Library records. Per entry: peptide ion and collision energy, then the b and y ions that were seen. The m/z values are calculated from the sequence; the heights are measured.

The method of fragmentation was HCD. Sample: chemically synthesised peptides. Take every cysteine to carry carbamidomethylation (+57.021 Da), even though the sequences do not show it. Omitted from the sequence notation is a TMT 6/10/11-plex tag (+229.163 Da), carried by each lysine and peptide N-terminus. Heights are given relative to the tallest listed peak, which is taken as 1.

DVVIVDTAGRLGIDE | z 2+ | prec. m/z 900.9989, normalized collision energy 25
543.334 : 0.200 "b3"
827.472 : 1.000 "b14++"
870.513 : 0.400 "b6"
931.484 : 0.400 "y9"

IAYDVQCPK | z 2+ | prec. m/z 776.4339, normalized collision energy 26
343.254 : 0.570 "b1"
376.276 : 0.070 "y1"
414.291 : 0.370 "b2"
473.328 : 0.690 "y2"
577.355 : 0.220 "b3"
633.359 : 0.310 "y3"
692.382 : 1.000 "b4"
761.418 : 0.300 "y4"
791.450 : 0.260 "b5"
860.486 : 0.770 "y5"
919.509 : 0.310 "b6"
975.513 : 0.260 "y6"
1079.539 : 0.420 "b7"
1138.576 : 0.270 "y7"
1209.614 : 0.560 "y8"

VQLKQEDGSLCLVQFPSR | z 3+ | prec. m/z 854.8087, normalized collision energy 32
175.119 : 0.090 "y1"
329.239 : 0.160 "b1"
359.204 : 0.160 "y3"
457.297 : 0.080 "b2"
464.323 : 0.120 "b4++"
506.272 : 0.090 "y4"
528.352 : 0.090 "b5++"
570.381 : 0.040 "b3"
592.874 : 0.190 "b6++"
634.331 : 0.100 "y5"
650.387 : 1.000 "b7++"
678.898 : 0.060 "b8++"
722.414 : 0.130 "b9++"
733.399 : 0.070 "y6"
778.956 : 0.110 "b10++"
846.483 : 0.060 "y7"
858.971 : 0.170 "b11++"
915.513 : 0.150 "b12++"
965.048 : 0.110 "b13++"
997.022 : 0.040 "y15++"
1006.514 : 0.060 "y8"
1029.077 : 0.110 "b14++"
1053.564 : 0.030 "y16++"
1102.611 : 0.040 "b15++"
1117.594 : 0.090 "y17++"
1194.654 : 0.040 "b17++"
1206.630 : 0.020 "y10"
1263.651 : 0.240 "y11"
1378.678 : 0.040 "y12"
1507.721 : 0.020 "y13"

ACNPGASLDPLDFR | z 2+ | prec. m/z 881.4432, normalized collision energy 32
175.119 : 0.090 "y1"
301.207 : 0.070 "b1"
322.187 : 0.770 "y2"
437.214 : 0.020 "y3"
461.238 : 0.090 "b2"
575.281 : 0.230 "b3"
647.351 : 1.000 "y5"
729.355 : 0.040 "b5"
762.378 : 0.010 "y6"
800.392 : 0.080 "b6"
887.424 : 0.050 "b7"
962.494 : 0.020 "y8"
1000.508 : 0.040 "b8"
1033.531 : 0.010 "y9"
1090.553 : 0.020 "y10"
1115.535 : 0.700 "b9"
1187.605 : 0.080 "y11"
1301.648 : 0.020 "y12"
1325.672 : 0.010 "b11"
1440.699 : 0.150 "b12"
1461.679 : 0.020 "y13"
1587.767 : 0.020 "b13"

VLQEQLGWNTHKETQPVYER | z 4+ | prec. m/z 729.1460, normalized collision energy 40
175.119 : 0.430 "y1"
304.162 : 0.060 "y2"
329.239 : 0.560 "b1"
332.177 : 0.020 "y5++"
442.323 : 0.930 "b2"
467.225 : 0.130 "y3"
505.942 : 0.030 "y10+++"
566.293 : 0.070 "y4"
570.381 : 1.000 "b3"
631.696 : 0.020 "b12+++"
639.665 : 0.010 "y13+++"
658.673 : 0.020 "y14+++"
663.346 : 0.600 "y5"
674.711 : 0.020 "b13+++"
689.880 : 0.340 "y9++"
699.424 : 0.880 "b4"
708.393 : 0.030 "b14+++"
751.079 : 0.010 "b15+++"
758.409 : 0.350 "y10++"
768.412 : 0.020 "b11++"
791.405 : 0.120 "y6"
808.933 : 0.270 "y11++"
827.482 : 0.790 "b5"
865.955 : 0.320 "y12++"
892.452 : 0.270 "y7"
940.567 : 0.180 "b6"
958.994 : 0.120 "y13++"
987.505 : 0.390 "y14++"
997.588 : 0.360 "b7"
1021.495 : 0.250 "y8"
1044.047 : 0.120 "y15++"
1108.077 : 0.010 "y16++"
1172.598 : 0.010 "y17++"
1183.667 : 0.040 "b8"
1297.710 : 0.030 "b9"
1378.753 : 0.060 "y9"
1398.758 : 0.020 "b10"
1515.812 : 0.020 "y10"

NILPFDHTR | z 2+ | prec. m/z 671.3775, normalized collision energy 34
175.119 : 0.310 "y1"
276.167 : 0.060 "y2"
344.213 : 0.290 "b1"
413.226 : 1.000 "y3"
457.297 : 0.400 "b2"
533.798 : 0.040 "b7++"
570.381 : 0.470 "b3"
584.322 : 0.060 "b8++"
772.374 : 0.240 "y6"
885.458 : 0.190 "y7"
929.529 : 0.440 "b6"
998.542 : 0.080 "y8"
1066.588 : 0.040 "b7"

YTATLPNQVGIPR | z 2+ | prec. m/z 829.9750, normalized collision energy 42
175.119 : 0.472 "y1"
272.172 : 0.978 "y2"
393.234 : 0.923 "b1"
442.277 : 0.286 "y4"
494.281 : 0.583 "b2"
541.346 : 0.143 "y5"
565.318 : 0.583 "b3"
666.366 : 1.000 "b4"
669.404 : 0.077 "y6"
779.450 : 0.747 "b5"
783.447 : 0.033 "y7"
876.503 : 0.011 "b6"
880.500 : 0.396 "y8"
990.546 : 0.088 "b7"
993.584 : 0.110 "y9"
1094.632 : 0.110 "y10"
1118.604 : 0.044 "b8"
1165.669 : 0.121 "y11"
1217.673 : 0.011 "b9"
1266.716 : 0.176 "y12"
1274.694 : 0.022 "b10"

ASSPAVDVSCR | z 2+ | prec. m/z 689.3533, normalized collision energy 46
175.119 : 0.510 "y1"
301.207 : 0.400 "b1"
335.150 : 0.120 "y2"
388.239 : 0.380 "b2"
422.182 : 0.140 "y3"
452.221 : 0.040 "y8++"
475.271 : 0.540 "b3"
521.250 : 1.000 "y4"
572.324 : 0.020 "b4"
636.277 : 0.090 "y5"
643.361 : 0.570 "b5"
735.345 : 0.040 "y6"
742.430 : 0.090 "b6"
806.383 : 0.040 "y7"
857.457 : 0.400 "b7"
903.435 : 0.130 "y8"
956.525 : 0.020 "b8"
990.467 : 0.040 "y9"
1077.499 : 0.060 "y10"

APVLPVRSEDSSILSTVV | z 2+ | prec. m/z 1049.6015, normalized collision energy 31
118.086 : 0.010 "y1"
217.155 : 0.090 "y2"
301.207 : 0.990 "b1"
318.202 : 0.030 "y3"
398.260 : 0.030 "b2"
405.234 : 0.020 "y4"
497.328 : 0.140 "b3"
518.318 : 0.020 "y5"
589.858 : 0.060 "b9++"
610.413 : 0.290 "b4"
647.372 : 0.710 "b10++"
690.888 : 0.030 "b11++"
734.404 : 0.100 "b12++"
790.946 : 0.350 "b13++"
805.467 : 0.020 "y8"
806.534 : 0.030 "b6"
847.488 : 0.640 "b14++"
891.004 : 0.580 "b15++"
899.501 : 0.020 "y17++"
941.528 : 0.870 "b16++"
962.635 : 0.020 "b7"
991.062 : 1.000 "b17++"
1178.709 : 0.020 "b9"
1292.669 : 0.010 "y12"
1293.736 : 0.100 "b10"
1380.768 : 0.010 "b11"
1467.800 : 0.030 "b12"
1488.790 : 0.150 "y14"
1580.885 : 0.070 "b13"
1601.875 : 0.020 "y15"
1693.969 : 0.060 "b14"
1781.001 : 0.040 "b15"
1797.996 : 0.240 "y17"

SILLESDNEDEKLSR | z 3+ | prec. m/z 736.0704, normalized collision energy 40
175.119 : 0.390 "y1"
262.151 : 0.130 "y2"
317.202 : 0.670 "b1"
366.750 : 0.200 "y4++"
375.235 : 0.100 "y3"
430.286 : 0.720 "b2"
431.271 : 0.510 "y5++"
488.785 : 0.130 "y6++"
543.370 : 1.000 "b3"
553.306 : 0.040 "y7++"
610.328 : 0.480 "y8++"
656.454 : 0.490 "b4"
711.357 : 0.140 "y10++"
732.493 : 0.080 "y4"
775.878 : 0.060 "y11++"
785.497 : 0.350 "b5"
832.420 : 0.060 "y12++"
861.536 : 0.150 "y5"
872.529 : 0.060 "b6"
888.962 : 0.110 "y13++"
916.488 : 0.050 "b12++"
945.505 : 0.040 "y14++"
976.562 : 0.090 "y6"
987.556 : 0.240 "b7"
1016.546 : 0.110 "b14++"
1101.599 : 0.050 "b8"
1105.605 : 0.040 "y7"
1219.648 : 0.100 "y8"
1230.641 : 0.030 "b9"
1334.675 : 0.050 "y9"
1345.668 : 0.060 "b10"
1421.707 : 0.100 "y10"
1550.750 : 0.090 "y11"

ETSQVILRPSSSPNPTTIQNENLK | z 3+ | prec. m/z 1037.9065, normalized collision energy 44
359.213 : 0.520 "b1"
376.276 : 0.700 "y1"
460.260 : 0.230 "b2"
489.360 : 0.260 "y2"
547.292 : 0.240 "b3"
603.403 : 0.200 "y3"
675.351 : 1.000 "b4"
714.406 : 0.100 "b11++"
732.445 : 0.110 "y4"
774.419 : 0.880 "b5"
846.488 : 0.170 "y5"
863.470 : 0.190 "b14++"
887.504 : 0.480 "b6"
974.547 : 0.100 "y6"
1000.588 : 0.240 "b7"
1013.044 : 0.040 "b17++"
1340.774 : 0.040 "b10"